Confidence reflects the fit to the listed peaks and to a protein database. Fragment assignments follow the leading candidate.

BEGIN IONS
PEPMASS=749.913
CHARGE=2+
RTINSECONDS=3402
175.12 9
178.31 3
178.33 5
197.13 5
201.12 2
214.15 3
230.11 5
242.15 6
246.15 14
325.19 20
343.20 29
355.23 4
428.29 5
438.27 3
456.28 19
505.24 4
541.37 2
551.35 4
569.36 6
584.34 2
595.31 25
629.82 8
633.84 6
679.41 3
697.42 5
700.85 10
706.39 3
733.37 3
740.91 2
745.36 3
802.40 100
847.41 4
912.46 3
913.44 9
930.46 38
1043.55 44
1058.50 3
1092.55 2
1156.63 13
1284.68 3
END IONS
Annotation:
175.12,y(1)
197.13,b(2)-18
201.12,internal SL
214.15,internal QI-28
230.11,internal TQ
242.15,internal QI
246.15,y(2)
325.19,b(3)-18
343.20,b(3)
355.23,internal QIL
428.29,a(4)
438.27,b(4)-18
456.28,b(4)
505.24,y(5)
541.37,a(5)
551.35,b(5)-18
569.36,b(5)
633.84,y(12)-18^2+
679.41,b(6)-18
697.42,b(6)
740.91,prec-18^2+
802.40,y(8)
912.46,y(9)-18
913.44,y(9)-17
930.46,y(9)
1043.55,y(10)
1156.63,y(11)
1284.68,y(12)
Likeliest peptide: LTQILQPSLSGDAR
Confidence: 0.99
Calculated mass: 1497.8151 Da
Share of listed intensity explained: 84%
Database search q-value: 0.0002
Precursor neutral mass: 1497.811 Da
Residues whose order the peaks leave open: L1-T2, P7-L9, S10-D12

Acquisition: Species in the dataset: Yarrowia lipolytica and Rhodotorula toruloides. Digestion of the proteins employed trypsin. Fragmentation method: HCD.